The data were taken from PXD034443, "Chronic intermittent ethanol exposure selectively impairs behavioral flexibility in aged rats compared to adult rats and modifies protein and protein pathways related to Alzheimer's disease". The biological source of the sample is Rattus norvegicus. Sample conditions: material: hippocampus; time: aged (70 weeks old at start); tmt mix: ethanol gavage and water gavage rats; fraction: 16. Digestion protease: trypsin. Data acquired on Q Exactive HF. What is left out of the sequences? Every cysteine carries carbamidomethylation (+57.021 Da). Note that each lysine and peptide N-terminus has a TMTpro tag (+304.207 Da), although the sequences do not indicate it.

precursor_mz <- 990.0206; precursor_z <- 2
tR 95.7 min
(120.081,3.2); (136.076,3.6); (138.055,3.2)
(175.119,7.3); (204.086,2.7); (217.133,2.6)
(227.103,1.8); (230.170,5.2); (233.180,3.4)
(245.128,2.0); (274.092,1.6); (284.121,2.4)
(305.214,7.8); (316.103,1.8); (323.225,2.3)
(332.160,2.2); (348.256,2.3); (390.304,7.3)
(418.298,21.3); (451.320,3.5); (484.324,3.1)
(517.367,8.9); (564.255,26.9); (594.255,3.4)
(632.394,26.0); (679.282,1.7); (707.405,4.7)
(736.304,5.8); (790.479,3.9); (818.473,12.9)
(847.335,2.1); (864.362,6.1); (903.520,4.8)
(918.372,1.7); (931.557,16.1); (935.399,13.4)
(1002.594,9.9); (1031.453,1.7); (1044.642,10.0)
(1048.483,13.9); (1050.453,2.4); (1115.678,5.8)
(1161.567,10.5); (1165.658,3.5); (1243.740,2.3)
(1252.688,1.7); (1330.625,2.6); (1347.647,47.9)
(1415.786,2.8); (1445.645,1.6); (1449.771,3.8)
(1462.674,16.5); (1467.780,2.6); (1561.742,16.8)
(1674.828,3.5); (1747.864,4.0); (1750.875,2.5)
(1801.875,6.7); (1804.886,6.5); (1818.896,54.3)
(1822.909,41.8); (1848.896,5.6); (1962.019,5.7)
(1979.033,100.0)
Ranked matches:
* LVDWLLAQGDCQTR [secure]
Precursor error: -0.0 ppm
Cleavages seen: 11 of 13
Stretches of unproven order: C11-T13
Matched peaks:
(120.081,3.2) "unassigned"; (136.076,3.6) "unassigned"; (138.055,3.2) "unassigned"
(175.119,7.3) "y1"; (204.086,2.7) "unassigned"; (217.133,2.6) "unassigned"
(227.103,1.8) "unassigned"; (230.170,5.2) "unassigned"; (233.180,3.4) "unassigned"
(245.128,2.0) "unassigned"; (274.092,1.6) "unassigned"; (284.121,2.4) "unassigned"
(305.214,7.8) "cleaved tag"; (316.103,1.8) "unassigned"; (323.225,2.3) "unassigned"
(332.160,2.2) "unassigned"; (348.256,2.3) "unassigned"; (390.304,7.3) "a1"
(418.298,21.3) "b1"; (451.320,3.5) "unassigned"; (484.324,3.1) "unassigned"
(517.367,8.9) "b2"; (564.255,26.9) "y4"; (594.255,3.4) "unassigned"
(632.394,26.0) "b3"; (679.282,1.7) "y5"; (707.405,4.7) "unassigned"
(736.304,5.8) "y6"; (790.479,3.9) "a4"; (818.473,12.9) "b4"
(847.335,2.1) "y7-NH3"; (864.362,6.1) "y7"; (903.520,4.8) "unassigned"
(918.372,1.7) "y8-NH3"; (931.557,16.1) "b5"; (935.399,13.4) "y8"
(1002.594,9.9) "unassigned"; (1031.453,1.7) "y9-NH3"; (1044.642,10.0) "b6"
(1048.483,13.9) "y9"; (1050.453,2.4) "unassigned"; (1115.678,5.8) "b7"
(1161.567,10.5) "y10"; (1165.658,3.5) "unassigned"; (1243.740,2.3) "b8"
(1252.688,1.7) "unassigned"; (1330.625,2.6) "y11-NH3"; (1347.647,47.9) "y11"
(1415.786,2.8) "b10"; (1445.645,1.6) "y12-NH3"; (1449.771,3.8) "unassigned"
(1462.674,16.5) "y12"; (1467.780,2.6) "unassigned"; (1561.742,16.8) "y13"
(1674.828,3.5) "unassigned"; (1747.864,4.0) "unassigned"; (1750.875,2.5) "unassigned"
(1801.875,6.7) "unassigned"; (1804.886,6.5) "unassigned"; (1818.896,54.3) "unassigned"
(1822.909,41.8) "unassigned"; (1848.896,5.6) "unassigned"; (1962.019,5.7) "unassigned"
(1979.033,100.0) "prec"